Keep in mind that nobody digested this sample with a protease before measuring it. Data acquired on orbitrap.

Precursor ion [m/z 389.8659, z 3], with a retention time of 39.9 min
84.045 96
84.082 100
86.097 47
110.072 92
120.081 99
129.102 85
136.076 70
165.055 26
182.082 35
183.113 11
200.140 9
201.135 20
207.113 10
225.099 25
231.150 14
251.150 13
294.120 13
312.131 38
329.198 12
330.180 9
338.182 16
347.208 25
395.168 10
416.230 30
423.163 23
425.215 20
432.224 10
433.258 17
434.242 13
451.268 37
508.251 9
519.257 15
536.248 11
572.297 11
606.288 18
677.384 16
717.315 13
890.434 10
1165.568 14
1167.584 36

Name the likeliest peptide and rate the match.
{"KAFSQSSHLY": "99%"}

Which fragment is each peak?
y1 182.08
y3 432.22
y4 519.26
y5 606.29
b2 200.14
b3 347.21
b4 434.24
y6-17 717.32
b2-17 183.11
b3-18 329.20
b3-17 330.18
b4-18 416.23
p 1167.58
int SH 225.10
int HL 251.15
int SSH-18 294.12
int SSH 312.13
int SHL 338.18
int SSHL 425.22
immonium Q-17 84.05
immonium K-17 84.08
immonium L/I 86.10
immonium H 110.07
immonium F 120.08
immonium Y 136.08

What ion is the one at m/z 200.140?
Identity of m/z 200.140: b2 - the first 2 residues (KA), charge 1+.

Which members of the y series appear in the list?
y1, y3, y4 and y5.